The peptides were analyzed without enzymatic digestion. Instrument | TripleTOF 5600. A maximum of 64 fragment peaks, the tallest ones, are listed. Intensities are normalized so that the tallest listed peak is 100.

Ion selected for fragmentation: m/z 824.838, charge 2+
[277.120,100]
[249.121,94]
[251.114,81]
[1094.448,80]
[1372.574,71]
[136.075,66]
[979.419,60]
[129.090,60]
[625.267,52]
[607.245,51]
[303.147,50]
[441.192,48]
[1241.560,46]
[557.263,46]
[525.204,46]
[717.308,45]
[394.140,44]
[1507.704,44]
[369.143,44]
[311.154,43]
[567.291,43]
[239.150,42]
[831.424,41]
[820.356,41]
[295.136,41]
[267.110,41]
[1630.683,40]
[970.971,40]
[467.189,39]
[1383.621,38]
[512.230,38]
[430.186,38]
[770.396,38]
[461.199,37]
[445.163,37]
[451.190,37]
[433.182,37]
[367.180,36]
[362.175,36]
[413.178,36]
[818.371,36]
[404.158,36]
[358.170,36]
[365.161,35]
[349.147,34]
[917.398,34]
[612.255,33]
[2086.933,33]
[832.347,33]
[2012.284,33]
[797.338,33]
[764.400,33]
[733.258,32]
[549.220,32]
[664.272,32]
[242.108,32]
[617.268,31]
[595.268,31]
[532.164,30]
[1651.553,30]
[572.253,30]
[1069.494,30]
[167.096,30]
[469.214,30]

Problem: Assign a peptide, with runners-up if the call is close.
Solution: EFMFDFDGDEIFH - 0.99

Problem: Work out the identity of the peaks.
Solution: b2 at 277.12 | a2 at 249.12 | y9 at 1094.45 | y11 at 1372.57 | y8 at 979.42 | y2 at 303.15 | internal FDFD at 525.20 | y6 at 717.31 | internal MFD at 394.14 | y10-H2O++ at 612.26 | y7 at 832.35

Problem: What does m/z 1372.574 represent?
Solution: m/z 1372.574 is y11: the last 11 residues (MFDFDGDEIFH), charge 1+.

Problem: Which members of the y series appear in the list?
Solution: y2, y6, y7, y8, y9 and y11.

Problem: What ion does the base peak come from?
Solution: m/z 277.120 is b2: the first 2 residues (EF), charge 1+.

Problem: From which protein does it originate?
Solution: HLA class II histocompatibility antigen, DR alpha chain (HLA-DRA, P01903), residues 46 to 58.